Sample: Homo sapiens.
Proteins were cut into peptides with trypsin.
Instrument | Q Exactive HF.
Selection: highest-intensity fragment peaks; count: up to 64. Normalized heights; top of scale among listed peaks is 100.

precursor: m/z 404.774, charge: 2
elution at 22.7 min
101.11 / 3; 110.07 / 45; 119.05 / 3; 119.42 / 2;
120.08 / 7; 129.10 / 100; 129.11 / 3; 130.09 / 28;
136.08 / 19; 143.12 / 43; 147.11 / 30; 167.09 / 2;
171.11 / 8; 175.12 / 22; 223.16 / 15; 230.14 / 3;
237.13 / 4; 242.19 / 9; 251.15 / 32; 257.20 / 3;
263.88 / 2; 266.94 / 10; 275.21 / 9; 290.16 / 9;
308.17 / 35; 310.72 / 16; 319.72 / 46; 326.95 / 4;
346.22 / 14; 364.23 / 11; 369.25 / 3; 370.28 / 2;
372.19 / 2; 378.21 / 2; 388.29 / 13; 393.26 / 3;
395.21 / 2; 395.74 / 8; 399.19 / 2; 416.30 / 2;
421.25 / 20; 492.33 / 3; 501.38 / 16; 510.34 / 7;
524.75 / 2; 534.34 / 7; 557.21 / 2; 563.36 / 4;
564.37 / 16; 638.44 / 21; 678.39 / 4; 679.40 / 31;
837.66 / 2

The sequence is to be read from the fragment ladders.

The precursor appears at m/z 404.774 with charge 2+; its neutral mass is 807.533 Da.

y-ion series, C-terminus onward, starting at 19.018 (water plus a proton):
y1 147.11: +128.09 = K
y2 275.21: +128.10 = K
y3 388.29: +113.08 = L/I
y4 501.38: +113.09 = L/I
y5 638.44: +137.06 = H
Gap from the last y ion to MH+: 170.10 = a gap consistent with A + V, or G + L/I

b ladder (N-terminus first), start = proton (1.007):
b2 171.11: +170.10 = a gap consistent with A + V, or G + L/I
b3 308.17: +137.06 = H
b4 421.25: +113.08 = L/I
b5 534.34: +113.09 = L/I
Taking water and the last b ion from MH+ leaves 256.19 = tentatively K + K

The steps fix [170.10 Da]HLLKK, where a mass stands for residues that they leave open. I and L are not distinguished.

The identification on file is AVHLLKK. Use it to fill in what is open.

- AV: calculated 170.106, observed 170.10
The whole peptide comes to 807.533 Da, against 807.533 measured.

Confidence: almost certain, 99%
Identified fragments:
mz,ion
147.11,y1
275.21,y2
388.29,y3
501.38,y4
638.44,y5
319.72,y5++
369.25,y6++
171.11,b2
308.17,b3
421.25,b4
534.34,b5
129.10,y1-H2O
130.09,y1-NH3
257.20,y2-H2O
370.28,y3-H2O
290.16,b3-H2O
143.12,a2
393.26,a4
223.16,int. HL-CO
237.13,int. VH
242.19,int. LK
251.15,int. HL
364.23,int. HLL
492.33,int. HLLK
101.11,Imm-K
110.07,Imm-H